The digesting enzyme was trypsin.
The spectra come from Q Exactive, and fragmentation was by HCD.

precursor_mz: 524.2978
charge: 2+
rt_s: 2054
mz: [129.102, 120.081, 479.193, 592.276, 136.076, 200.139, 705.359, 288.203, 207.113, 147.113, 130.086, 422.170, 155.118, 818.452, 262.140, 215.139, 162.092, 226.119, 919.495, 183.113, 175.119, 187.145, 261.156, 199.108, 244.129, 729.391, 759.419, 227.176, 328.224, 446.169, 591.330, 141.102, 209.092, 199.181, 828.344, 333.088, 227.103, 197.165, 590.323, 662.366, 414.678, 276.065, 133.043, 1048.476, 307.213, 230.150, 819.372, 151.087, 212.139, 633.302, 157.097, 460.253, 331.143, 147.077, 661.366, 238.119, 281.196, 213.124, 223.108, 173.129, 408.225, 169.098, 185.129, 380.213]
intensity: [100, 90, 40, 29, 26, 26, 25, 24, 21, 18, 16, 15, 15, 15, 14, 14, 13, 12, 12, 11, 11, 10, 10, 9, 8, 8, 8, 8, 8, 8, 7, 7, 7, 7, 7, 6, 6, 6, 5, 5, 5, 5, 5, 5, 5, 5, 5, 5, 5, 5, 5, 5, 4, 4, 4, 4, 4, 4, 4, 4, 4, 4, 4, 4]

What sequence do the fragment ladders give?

Neutral mass 1046.581 Da (precursor m/z 524.2978, 2+).

y ladder (C-terminus first), start = water + proton (19.018):
y1 147.113: +128.095 = K
y2 262.140: +115.027 = D
y3 422.170: +160.030 = C(+57.02)
y4 479.193: +57.023 = G
y5 592.276: +113.083 = L/I
y6 705.359: +113.083 = L/I
y7 818.452: +113.093 = L/I
y8 919.495: +101.043 = T
Difference between MH+ and the last y ion: 128.09 = K

Peptide match KTILLGC[+57.0215]DK; calc. mass 1046.579 Da. The ladders do not distinguish L from I.

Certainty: secure
Ion assignments: 147.113 y1; 262.140 y2; 422.170 y3; 479.193 y4; 592.276 y5; 705.359 y6; 818.452 y7; 919.495 y8; 460.253 y8^2; 230.150 b2; 129.102 y1-H2O; 130.086 y1-NH3; 244.129 y2-H2O; 212.139 b2-H2O; 213.124 b2-NH3; 328.224 int(TIL); 331.143 int(LGC[+57.0215]); 333.088 int(GC[+57.0215]D); 446.169 int(LGC[+57.0215]D); 133.043 imm C(cam)